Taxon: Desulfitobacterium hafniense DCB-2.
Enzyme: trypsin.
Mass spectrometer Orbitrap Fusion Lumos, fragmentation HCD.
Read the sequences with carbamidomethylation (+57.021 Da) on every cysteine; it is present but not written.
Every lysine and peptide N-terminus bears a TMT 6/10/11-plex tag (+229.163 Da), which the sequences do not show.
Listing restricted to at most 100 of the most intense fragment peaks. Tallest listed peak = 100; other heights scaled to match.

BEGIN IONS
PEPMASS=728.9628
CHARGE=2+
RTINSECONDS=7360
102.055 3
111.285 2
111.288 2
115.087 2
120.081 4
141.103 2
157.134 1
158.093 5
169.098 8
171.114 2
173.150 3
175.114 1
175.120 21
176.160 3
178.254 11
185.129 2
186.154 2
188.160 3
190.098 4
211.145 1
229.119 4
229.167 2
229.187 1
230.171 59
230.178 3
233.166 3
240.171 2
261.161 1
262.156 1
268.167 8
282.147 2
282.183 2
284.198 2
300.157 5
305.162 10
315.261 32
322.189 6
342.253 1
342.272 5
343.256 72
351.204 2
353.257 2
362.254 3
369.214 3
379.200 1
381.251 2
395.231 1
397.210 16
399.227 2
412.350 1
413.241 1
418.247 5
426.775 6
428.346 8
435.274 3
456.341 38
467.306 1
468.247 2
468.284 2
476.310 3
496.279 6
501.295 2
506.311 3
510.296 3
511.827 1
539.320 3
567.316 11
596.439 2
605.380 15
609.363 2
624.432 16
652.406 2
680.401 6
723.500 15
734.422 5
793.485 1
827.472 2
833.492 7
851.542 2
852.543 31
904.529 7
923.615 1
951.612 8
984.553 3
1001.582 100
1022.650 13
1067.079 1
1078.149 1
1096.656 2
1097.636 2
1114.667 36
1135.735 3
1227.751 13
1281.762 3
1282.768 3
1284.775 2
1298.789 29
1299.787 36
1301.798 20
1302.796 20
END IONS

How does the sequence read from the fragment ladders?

For the precursor at m/z 728.9628 in charge state 2+, the neutral mass is 1455.911 Da.

The y series is read from the C-terminus and starts from water plus a proton (19.018):
y1 175.120: +156.102 = R
y2 322.189: +147.069 = F
y3 435.274: +113.085 = L/I
y4 506.311: +71.037 = A
y5 605.380: +99.069 = V
y6 734.422: +129.042 = E
y7 833.492: +99.070 = V
y8 904.529: +71.037 = A
y9 1001.582: +97.053 = P
y10 1114.667: +113.085 = L/I
The gap from the last y ion to the whole peptide (MH+) is 342.25, which corresponds to L/I with the terminal +229.16

Stepping through the b ions from the N-terminus, beginning from a proton (1.007):
b1 343.256: +342.249 = L/I with the terminal +229.16
b2 456.341: +113.085 = L/I
b4 624.432: +168.091 = possibly A + P
b5 723.500: +99.068 = V
b6 852.543: +129.043 = E
b7 951.612: +99.069 = V
b8 1022.650: +71.038 = A
b9 1135.735: +113.085 = L/I
Between the last b ion and the whole peptide (MH+ - H2O): 303.17 = possibly F + R

Calculated mass 1455.902 Da; matched peptide LLPAVEVALFR. The steps do not tell L from I, so the letters chosen there are not shown by the ladders.

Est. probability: 0.99
Labelled peaks: 175.120 y1 | 322.189 y2 | 435.274 y3 | 506.311 y4 | 605.380 y5 | 734.422 y6 | 833.492 y7 | 904.529 y8 | 1001.582 y9 | 501.295 y9 2+ | 1114.667 y10 | 343.256 b1 | 456.341 b2 | 624.432 b4 | 723.500 b5 | 852.543 b6 | 951.612 b7 | 1022.650 b8 | 1135.735 b9 | 158.093 y1-NH3 | 305.162 y2-NH3 | 418.247 y3-NH3 | 984.553 y9-NH3 | 1096.656 y10-H2O | 1097.636 y10-NH3 | 315.261 a1 | 428.346 a2 | 596.439 a4 | 923.615 a7 | 141.103 internal PA-CO | 157.134 internal AL-CO | 169.098 internal PA | 171.114 internal AV | 185.129 internal AL | 211.145 internal LP | 229.119 internal VE | 233.166 internal LF-CO | 261.161 internal LF | 268.167 internal PAV | 282.147 internal AVE-H2O | 282.183 internal LPA | 284.198 internal VAL | 300.157 internal AVE | 381.251 internal LPAV | 397.210 internal PAVE | 399.227 internal AVEV | 413.241 internal EVAL | 496.279 internal PAVEV | 567.316 internal PAVEVA | 102.055 immonium E | 120.081 immonium F | 230.171 cleaved tag